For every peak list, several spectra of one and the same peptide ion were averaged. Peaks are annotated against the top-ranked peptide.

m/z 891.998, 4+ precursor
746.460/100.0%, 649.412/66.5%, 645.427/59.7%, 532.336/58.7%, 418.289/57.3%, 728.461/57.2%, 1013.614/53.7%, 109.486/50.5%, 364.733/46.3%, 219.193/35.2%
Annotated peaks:
746.46: b4
649.41: y3
645.43: b3
532.34: b2
418.29: b1
728.46: b4-H2O
1013.61: b7
Assignment: [iTRAQ8plex]-INLTPVALMEATC[Carbamidomethyl]FANTAFGGK[iTRAQ8plex]PTK[iTRAQ8plex]
Confidence in the match: 90%
Modified residues: an iTRAQ 8-plex tag on the N-terminus, carbamidomethylation on C13, an iTRAQ 8-plex tag on K22 and an iTRAQ 8-plex tag on K25 | Calculated mass: 3563.9612 Da | Share of listed intensity explained: 77% | From protein: Glutathione reductase, cytosolic (At3g24170, P48641) | Residues whose order the peaks leave open: P5-A7, L8-K22, P23-K25

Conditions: Organism: Arabidopsis thaliana. The fragments were produced by HCD.